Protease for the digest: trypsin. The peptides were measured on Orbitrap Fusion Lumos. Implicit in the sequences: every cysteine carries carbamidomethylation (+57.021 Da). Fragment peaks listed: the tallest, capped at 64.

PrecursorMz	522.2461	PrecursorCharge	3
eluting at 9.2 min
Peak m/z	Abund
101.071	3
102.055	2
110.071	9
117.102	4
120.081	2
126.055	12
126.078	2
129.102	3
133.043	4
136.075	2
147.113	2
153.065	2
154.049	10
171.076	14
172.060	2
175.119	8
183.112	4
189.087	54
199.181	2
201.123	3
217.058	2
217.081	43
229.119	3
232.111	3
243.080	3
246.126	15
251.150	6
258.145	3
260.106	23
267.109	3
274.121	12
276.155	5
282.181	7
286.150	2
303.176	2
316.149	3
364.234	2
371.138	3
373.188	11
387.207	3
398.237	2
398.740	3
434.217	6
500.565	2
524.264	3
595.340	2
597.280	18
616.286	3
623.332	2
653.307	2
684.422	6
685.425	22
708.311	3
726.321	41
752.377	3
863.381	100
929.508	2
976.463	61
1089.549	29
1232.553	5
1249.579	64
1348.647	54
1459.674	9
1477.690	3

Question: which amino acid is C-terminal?
Arginine, written R.

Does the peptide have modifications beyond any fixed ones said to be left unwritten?
Negative.

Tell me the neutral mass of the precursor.
The calculation (m/z − 1.00728) × 3 returns 1563.716 Da.

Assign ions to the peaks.
101.071 = imm(Q), 102.055 = imm(E), 110.071 = imm(H), 133.043 = imm(C(cam)), 136.075 = imm(Y), 175.119 = y1, 189.087 = a2, 201.123 = int EV-CO, 217.081 = b2, 229.119 = int EV, 232.111 = int VC-CO, 246.126 = int CI-CO, 251.150 = int LH, 260.106 = int VC, 267.109 = int HE, 274.121 = int CI, 286.150 = y2-NH3, 303.176 = y2, 316.149 = b3, 364.234 = int ILH, 373.188 = int VCI, 387.207 = int CIL, 434.217 = y3, 524.264 = int CILH, 597.280 = y4, 616.286 = y9-H2O++, 708.311 = y5-H2O, 726.321 = y5, 863.381 = y6, 976.463 = y7, 1089.549 = y8, 1232.553 = y9-NH3, 1249.579 = y9, 1348.647 = y10, 1459.674 = y11-H2O, 1477.690 = y11

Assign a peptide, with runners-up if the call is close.
SEVCILHEYMQR, 99%

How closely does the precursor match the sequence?
Referenced to the computed m/z of 522.2464, the error is -0.6 ppm.

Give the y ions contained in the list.
y1, y2, y3, y4, y5, y6, y7, y8, y9, y10 and y11.

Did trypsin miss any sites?
No missed cleavages.